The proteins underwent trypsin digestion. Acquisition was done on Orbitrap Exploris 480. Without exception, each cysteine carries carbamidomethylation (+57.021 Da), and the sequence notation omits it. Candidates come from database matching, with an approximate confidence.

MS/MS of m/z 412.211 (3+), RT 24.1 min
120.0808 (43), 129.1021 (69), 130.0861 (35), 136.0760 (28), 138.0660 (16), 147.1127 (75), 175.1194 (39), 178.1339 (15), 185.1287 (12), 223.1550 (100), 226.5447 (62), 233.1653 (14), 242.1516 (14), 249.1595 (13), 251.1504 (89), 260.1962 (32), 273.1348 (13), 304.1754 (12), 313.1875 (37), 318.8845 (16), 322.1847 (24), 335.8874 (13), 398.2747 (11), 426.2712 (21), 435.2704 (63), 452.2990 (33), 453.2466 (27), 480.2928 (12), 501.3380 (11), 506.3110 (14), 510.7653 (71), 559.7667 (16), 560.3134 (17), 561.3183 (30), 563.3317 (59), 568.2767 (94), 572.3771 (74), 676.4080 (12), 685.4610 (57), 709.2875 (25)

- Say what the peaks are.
  175.12 [y_1], 435.27 [y_3], 506.31 [y_4], 453.25 [y_7²⁺], 510.77 [y_8²⁺], 568.28 [y_9²⁺], 559.77 [y_9-NH3²⁺], 120.08 [immonium F]

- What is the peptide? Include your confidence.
  VDDRNEAFIR, 99%
Likely co-fragmented peptide: HLALQIK, charge 2, m/z 411.76; its peaks: 147.11 [y_1], 251.15 [b_2], 260.20 [y_2], 322.18 [b_3], 501.34 [y_4], 563.33 [b_5], 572.38 [y_5], 685.46 [y_6]